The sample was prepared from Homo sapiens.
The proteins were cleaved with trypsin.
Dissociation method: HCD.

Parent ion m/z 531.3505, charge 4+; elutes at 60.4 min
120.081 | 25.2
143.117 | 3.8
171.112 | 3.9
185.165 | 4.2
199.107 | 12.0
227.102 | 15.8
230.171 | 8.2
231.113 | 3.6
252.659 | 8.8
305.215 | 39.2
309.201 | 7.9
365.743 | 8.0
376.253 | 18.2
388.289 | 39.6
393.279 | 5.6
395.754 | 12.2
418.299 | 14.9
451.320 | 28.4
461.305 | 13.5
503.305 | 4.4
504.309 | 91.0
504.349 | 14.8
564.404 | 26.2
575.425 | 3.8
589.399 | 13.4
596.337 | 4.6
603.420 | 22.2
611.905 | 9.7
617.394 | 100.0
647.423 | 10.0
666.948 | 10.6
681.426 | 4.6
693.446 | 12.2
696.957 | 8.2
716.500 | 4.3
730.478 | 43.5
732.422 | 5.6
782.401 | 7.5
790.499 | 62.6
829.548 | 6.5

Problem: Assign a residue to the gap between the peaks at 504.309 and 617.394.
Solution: A residue mass of 113.084, that of leucine or isoleucine (L/I), matches the observed gap of 113.085.

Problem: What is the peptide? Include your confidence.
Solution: [+304.2071]-AQILVAK[+304.2071]PELK[+304.2071]
Posterior probability: 99%

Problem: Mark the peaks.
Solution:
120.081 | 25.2 ?
143.117 | 3.8 internal VA-CO
171.112 | 3.9 internal VA
185.165 | 4.2 ?
199.107 | 12.0 internal PE-CO
227.102 | 15.8 internal PE
230.171 | 8.2 ?
231.113 | 3.6 ?
252.659 | 8.8 ?
305.215 | 39.2 intact tag
309.201 | 7.9 ?
365.743 | 8.0 ?
376.253 | 18.2 b1+
388.289 | 39.6 ?
393.279 | 5.6 ?
395.754 | 12.2 y4++
418.299 | 14.9 ?
451.320 | 28.4 y1+
461.305 | 13.5 ?
503.305 | 4.4 ?
504.309 | 91.0 b2+
504.349 | 14.8 internal AK[+304.2071]
564.404 | 26.2 y2+
575.425 | 3.8 ?
589.399 | 13.4 a3+
596.337 | 4.6 ?
603.420 | 22.2 ?
611.905 | 9.7 y5++
617.394 | 100.0 b3+
647.423 | 10.0 y6++
666.948 | 10.6 b7++
681.426 | 4.6 ?
693.446 | 12.2 y3+
696.957 | 8.2 y7++
716.500 | 4.3 internal LVAK[+304.2071]
730.478 | 43.5 b4+
732.422 | 5.6 ?
782.401 | 7.5 ?
790.499 | 62.6 y4+
829.548 | 6.5 b5+

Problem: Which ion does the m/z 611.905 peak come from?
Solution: m/z 611.905 = y5++; the last 5 residues (KPELK), charge 2+.

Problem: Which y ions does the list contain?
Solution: y1, y2, y3, y4, y5, y6 and y7.

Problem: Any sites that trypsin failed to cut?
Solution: None were missed.

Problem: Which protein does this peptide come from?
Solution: Chromobox protein homolog 2 (CBX2, Q14781), residues 147 to 157.